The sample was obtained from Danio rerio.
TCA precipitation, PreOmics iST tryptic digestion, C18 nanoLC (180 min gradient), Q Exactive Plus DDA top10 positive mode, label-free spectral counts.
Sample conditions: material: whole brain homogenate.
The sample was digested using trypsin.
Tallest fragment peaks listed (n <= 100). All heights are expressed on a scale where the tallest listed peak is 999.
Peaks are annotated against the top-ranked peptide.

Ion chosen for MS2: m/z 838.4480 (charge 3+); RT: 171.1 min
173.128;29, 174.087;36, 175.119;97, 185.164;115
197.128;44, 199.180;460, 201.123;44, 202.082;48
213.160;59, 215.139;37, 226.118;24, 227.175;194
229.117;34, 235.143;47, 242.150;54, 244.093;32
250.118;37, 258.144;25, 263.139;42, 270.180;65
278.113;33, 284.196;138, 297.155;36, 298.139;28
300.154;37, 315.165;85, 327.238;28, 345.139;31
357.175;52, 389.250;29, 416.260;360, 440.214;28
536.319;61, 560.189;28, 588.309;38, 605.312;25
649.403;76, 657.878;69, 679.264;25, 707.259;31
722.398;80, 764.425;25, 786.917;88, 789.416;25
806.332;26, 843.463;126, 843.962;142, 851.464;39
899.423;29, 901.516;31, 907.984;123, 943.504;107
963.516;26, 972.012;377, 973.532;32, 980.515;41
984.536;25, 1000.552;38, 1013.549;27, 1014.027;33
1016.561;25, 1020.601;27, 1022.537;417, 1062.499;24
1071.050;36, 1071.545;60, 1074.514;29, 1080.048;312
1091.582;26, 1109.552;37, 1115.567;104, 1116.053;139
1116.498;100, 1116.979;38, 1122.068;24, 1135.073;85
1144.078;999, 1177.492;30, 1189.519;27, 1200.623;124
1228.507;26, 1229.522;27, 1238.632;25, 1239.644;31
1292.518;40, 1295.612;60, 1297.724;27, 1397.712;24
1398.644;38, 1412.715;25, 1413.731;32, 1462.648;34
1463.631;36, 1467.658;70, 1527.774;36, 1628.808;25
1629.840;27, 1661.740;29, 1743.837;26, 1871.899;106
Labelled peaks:
- 173.128: internal LS-28
- 175.119: y1
- 185.164: internal VL-28
- 199.180: a2
- 201.123: internal LS
- 213.160: internal VL
- 227.175: b2
- 242.150: internal LGA
- 244.093: internal GAD
- 258.144: internal SIG
- 284.196: b3
- 345.139: internal GADT
- 357.175: internal LGAD
- 416.260: y4
- 588.309: y6
- 657.878: y13^2+
- 722.398: y14^2+
- 786.917: y15^2+
- 843.463: y16^2+
- 843.962: y16^2+ isotope
- 901.516: y9
- 907.984: y17^2+
- 943.504: y18^2+
- 963.516: b19^2+
- 972.012: y19^2+
- 1014.027: y20-17^2+
- 1022.537: y20^2+
- 1071.050: y21-18^2+
- 1071.545: y21-17^2+
- 1080.048: y21^2+
- 1115.567: y22^2+
- 1135.073: y23-18^2+
- 1144.078: y23^2+
- 1200.623: y24^2+
- 1297.724: y13-17
Peptide matches:
1) ILGADTGAELEETGRVLSIGDGIAR	firm
PTMs: none
Calculated monoisotopic mass: 2512.3133 Da
Mass error: +3.5 ppm
Matched intensity: 67%
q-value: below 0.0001
Protein: ATP synthase subunit alpha (atp5fa1, Q08BA1)
Location: 58-82
Neutral mass: 2512.322 Da
Order not shown by the fragments: T13-V16, L17-I19, G20-D21, G22-A24